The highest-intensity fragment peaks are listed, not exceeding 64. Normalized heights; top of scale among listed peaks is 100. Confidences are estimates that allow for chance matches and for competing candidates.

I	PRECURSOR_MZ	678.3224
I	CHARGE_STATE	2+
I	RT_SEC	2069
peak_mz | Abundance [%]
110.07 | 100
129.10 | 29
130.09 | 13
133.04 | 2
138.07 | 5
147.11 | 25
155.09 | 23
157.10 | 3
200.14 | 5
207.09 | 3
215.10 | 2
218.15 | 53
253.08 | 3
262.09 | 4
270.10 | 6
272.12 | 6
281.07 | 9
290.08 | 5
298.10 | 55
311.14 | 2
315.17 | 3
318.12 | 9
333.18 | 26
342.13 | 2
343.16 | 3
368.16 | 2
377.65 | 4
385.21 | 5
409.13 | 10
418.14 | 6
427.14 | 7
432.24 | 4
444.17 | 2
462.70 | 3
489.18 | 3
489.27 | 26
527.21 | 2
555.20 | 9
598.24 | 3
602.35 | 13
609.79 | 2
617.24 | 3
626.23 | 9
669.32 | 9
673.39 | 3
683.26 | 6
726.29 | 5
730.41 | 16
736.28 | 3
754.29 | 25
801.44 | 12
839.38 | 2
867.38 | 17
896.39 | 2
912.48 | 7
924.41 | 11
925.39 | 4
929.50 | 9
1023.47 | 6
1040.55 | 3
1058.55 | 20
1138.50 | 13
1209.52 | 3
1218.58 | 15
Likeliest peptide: HC(cam)EQAGAIGVDAK (prob. 0.99)
Mods: carbamidomethylation on C2 | Error: +0.2 ppm | Precursor neutral mass: 1354.630 Da | Residues whose order the peaks leave open: none
What each peak is: immonium H = 110.07 | y1-H2O = 129.10 | y1-NH3 = 130.09 | immonium C(cam) = 133.04 | y1 = 147.11 | int(GV) = 157.10 | y2-H2O = 200.14 | int(VD) = 215.10 | y2 = 218.15 | int(C(cam)E-CO) = 262.09 | a2 = 270.10 | int(GVD) = 272.12 | int(C(cam)E) = 290.08 | b2 = 298.10 | y3-H2O = 315.17 | y3 = 333.18 | b6^2 = 342.13 | int(GVDA) = 343.16 | b7^2 = 377.65 | int(IGVD) = 385.21 | b3-H2O = 409.13 | int(C(cam)EQ) = 418.14 | b3 = 427.14 | y4 = 432.24 | b9^2 = 462.70 | y5 = 489.27 | a4 = 527.21 | b4 = 555.20 | a5 = 598.24 | y6 = 602.35 | y12^2 = 609.79 | b5 = 626.23 | p-H2O^2 = 669.32 | y7 = 673.39 | b6 = 683.26 | a7 = 726.29 | y8 = 730.41 | b7-H2O = 736.28 | b7 = 754.29 | y9 = 801.44 | a8 = 839.38 | b8 = 867.38 | y10-NH3 = 912.48 | b9 = 924.41 | y10 = 929.50 | b10 = 1023.47 | y11-H2O = 1040.55 | y11 = 1058.55 | b11 = 1138.50 | b12 = 1209.52 | y12 = 1218.58

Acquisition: Sample species: Chlamydomonas reinhardtii. Proteins were proteolysed with trypsin. Spectra from Q Exactive.